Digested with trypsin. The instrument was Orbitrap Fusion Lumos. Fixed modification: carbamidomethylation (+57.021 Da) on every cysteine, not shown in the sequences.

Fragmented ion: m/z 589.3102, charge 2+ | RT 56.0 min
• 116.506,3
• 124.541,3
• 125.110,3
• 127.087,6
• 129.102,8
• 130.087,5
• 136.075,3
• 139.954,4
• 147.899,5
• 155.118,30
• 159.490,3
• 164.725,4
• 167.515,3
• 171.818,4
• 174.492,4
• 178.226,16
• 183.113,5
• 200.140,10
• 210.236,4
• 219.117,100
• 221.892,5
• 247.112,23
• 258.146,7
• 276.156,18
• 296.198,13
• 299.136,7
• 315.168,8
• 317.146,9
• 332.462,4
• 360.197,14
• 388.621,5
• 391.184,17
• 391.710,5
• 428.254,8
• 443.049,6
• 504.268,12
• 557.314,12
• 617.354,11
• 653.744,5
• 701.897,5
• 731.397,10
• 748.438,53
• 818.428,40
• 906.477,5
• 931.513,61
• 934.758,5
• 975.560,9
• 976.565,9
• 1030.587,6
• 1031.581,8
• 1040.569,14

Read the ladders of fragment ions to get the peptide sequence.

The precursor appears at m/z 589.3102 with charge 2+; its neutral mass is 1176.606 Da.

Reading the y ions from the C-terminus, with water plus a proton (19.018) as the start:
y2 276.156: +257.138 = possibly E + K, or R + T
y3 391.184: +115.028 = D
y4 504.268: +113.084 = L/I
y5 617.354: +113.086 = L/I
y6 731.397: +114.043 = N
y7 818.428: +87.031 = S
y8 931.513: +113.085 = L/I
y9 1030.587: +99.074 = V
From: last y ion; to: whole peptide (MH+); difference: 147.03 = M(+15.99)

We read the b series from the N-terminus, starting from a proton (1.007):
b2 247.112: +246.105 = possibly M(+15.99) + V
b3 360.197: +113.085 = L/I

That gives M(ox)VLSNLLD<257.138>; these steps do not settle the rest. Read L as L or I.

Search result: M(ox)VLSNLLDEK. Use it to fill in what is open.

257.138 Da is EK, whose residues add up to 257.138.
Calculated mass 1176.606 Da; observed 1176.606 Da.

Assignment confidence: 0.99
Assignments: 276.156: y2, 391.184: y3, 504.268: y4, 617.354: y5, 731.397: y6, 818.428: y7, 931.513: y8, 1030.587: y9, 247.112: b2, 360.197: b3, 129.102: y1-H2O, 130.087: y1-NH3, 258.146: y2-H2O, 183.113: b2-CH4SO, 296.198: b3-CH4SO, 219.117: a2, 557.314: precursor-CH4SO^2+, 315.168: LSN internal, 428.254: LSNL internal